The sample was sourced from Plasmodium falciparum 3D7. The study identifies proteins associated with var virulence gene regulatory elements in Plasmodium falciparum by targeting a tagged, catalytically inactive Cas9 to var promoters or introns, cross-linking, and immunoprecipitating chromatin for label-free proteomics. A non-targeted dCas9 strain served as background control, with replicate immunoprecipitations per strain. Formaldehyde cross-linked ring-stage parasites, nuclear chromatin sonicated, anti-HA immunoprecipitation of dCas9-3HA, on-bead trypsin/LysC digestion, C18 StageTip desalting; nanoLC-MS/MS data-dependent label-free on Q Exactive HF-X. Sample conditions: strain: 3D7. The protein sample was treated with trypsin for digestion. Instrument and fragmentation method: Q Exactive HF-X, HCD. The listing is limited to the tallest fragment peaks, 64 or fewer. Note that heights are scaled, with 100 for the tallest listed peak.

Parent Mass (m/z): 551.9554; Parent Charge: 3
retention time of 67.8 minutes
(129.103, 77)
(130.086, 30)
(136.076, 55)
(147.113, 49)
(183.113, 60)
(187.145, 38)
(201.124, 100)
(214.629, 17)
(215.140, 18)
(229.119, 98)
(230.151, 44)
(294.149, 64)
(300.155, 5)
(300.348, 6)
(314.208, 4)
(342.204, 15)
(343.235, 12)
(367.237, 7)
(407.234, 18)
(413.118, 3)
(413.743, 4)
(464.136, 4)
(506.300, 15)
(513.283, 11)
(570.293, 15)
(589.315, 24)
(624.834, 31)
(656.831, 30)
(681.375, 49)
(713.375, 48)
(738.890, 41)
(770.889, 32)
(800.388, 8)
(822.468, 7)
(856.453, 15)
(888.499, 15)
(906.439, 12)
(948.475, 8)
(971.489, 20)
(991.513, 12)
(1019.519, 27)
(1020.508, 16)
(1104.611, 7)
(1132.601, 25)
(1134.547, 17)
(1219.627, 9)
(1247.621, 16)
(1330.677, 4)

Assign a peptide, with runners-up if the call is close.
{"LDLAGRDLTEYLM(ox)K": 0.99}

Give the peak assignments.
129.103 -> y1-H2O, 130.086 -> y1-NH3, 136.076 -> immonium Y, 147.113 -> y1, 187.145 -> int LT-CO, 201.124 -> a2, 215.140 -> int LT, 229.119 -> b2, 230.151 -> y2-CH4SO, 294.149 -> y2, 300.155 -> int DLA, 314.208 -> a3, 342.204 -> b3, 343.235 -> y3-CH4SO, 407.234 -> y3, 506.300 -> y4-CH4SO, 570.293 -> y4, 624.834 -> y11-CH4SO++, 656.831 -> y11++, 681.375 -> y12-CH4SO++, 713.375 -> y12++, 738.890 -> y13-CH4SO++, 770.889 -> y13++, 800.388 -> y6, 1219.627 -> a11, 1247.621 -> b11

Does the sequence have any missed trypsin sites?
The enzyme failed to cut after R6, giving a count of 1.